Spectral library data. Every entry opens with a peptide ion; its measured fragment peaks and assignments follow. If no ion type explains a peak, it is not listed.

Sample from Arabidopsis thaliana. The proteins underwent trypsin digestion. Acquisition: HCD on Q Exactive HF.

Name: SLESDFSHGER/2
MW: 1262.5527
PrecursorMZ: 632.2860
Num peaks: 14
102.055 72 E immonium
110.072 106 H immonium
120.081 72 F immonium
173.129 999 a2
175.120 89 y1
201.122 511 b2
361.183 80 y3
523.222 104 y9-H2O^2
532.226 140 b5
585.274 81 y5
732.345 149 y6
847.366 106 y7
934.398 534 y8
1063.431 449 y9
Confidence in the match: confident

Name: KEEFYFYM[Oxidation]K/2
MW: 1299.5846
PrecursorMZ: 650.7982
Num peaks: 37
101.108 49 a1
102.055 23 E immonium
120.081 95 F immonium
129.102 999 y1-H2O
130.086 117 y1-NH3
136.076 384 Y immonium
147.113 149 y1
230.150 140 a2
240.133 194 b2-H2O
241.118 46 b2-NH3
258.146 85 b2
276.139 21 y2-H2O
294.148 199 y2
369.174 39 b3-H2O
370.161 49 b3-NH3
387.188 66 b3
393.212 80 y3-CH4SO
457.209 159 y3
534.255 27 b4
540.281 79 y4-CH4SO
569.230 26 b8-NH3^2
604.278 100 y4
618.799 331 prec-CH4SO^2
642.289 67 prec-NH3^2
697.320 64 b5
703.345 63 y5-CH4SO
750.327 44 y5-NH3
767.344 82 y5
844.392 145 b6
850.416 79 y6-CH4SO
914.409 56 y6
979.454 166 a7
1007.453 92 b7
1043.452 102 y7
1108.498 188 y8-CH4SO
1154.493 27 b8
1172.494 154 y8
Confidence in the match: confident

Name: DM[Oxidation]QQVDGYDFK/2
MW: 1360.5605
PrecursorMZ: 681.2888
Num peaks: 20
101.071 106 Q immonium
120.081 351 F immonium
129.102 518 y1-H2O
130.086 168 y1-NH3
136.076 999 Y immonium
147.113 418 y1
199.071 145 b2-CH4SO
263.070 595 b2
294.182 524 y2
327.133 91 b3-CH4SO
391.127 131 b3
409.206 96 y3
451.149 88 int. DGYD
519.187 167 b4
629.295 385 y5
744.320 539 y6
843.391 447 y7
954.429 119 y8-NH3
971.448 158 y8
1099.498 139 y9
Confidence in the match: confident